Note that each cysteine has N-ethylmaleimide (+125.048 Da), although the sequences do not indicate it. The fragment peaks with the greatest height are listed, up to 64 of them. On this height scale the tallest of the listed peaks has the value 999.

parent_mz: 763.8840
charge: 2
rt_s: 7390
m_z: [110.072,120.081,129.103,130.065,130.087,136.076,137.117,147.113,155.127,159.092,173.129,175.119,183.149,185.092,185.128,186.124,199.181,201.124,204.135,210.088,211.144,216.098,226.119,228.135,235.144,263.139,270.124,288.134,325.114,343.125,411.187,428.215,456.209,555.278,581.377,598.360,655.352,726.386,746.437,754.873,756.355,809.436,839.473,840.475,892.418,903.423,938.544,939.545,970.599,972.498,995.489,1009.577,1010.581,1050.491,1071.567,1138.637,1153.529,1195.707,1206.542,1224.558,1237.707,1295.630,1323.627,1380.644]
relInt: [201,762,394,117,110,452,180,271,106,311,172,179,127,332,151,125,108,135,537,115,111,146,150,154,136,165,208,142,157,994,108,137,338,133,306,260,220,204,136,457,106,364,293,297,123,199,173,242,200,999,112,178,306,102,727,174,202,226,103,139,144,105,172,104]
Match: unidentified
Precursor neutral mass: 1525.753 Da

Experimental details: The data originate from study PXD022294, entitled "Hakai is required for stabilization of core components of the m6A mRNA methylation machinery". Organism(s): Drosophila melanogaster. Recorded for this sample: strain: S2R+; material: cells; silac mix: Hakai knockdown (heavy) vs lacZ control knockdown (light), forward. Protease: trypsin. Acquisition details: instrument Q Exactive Plus, fragmentation HCD.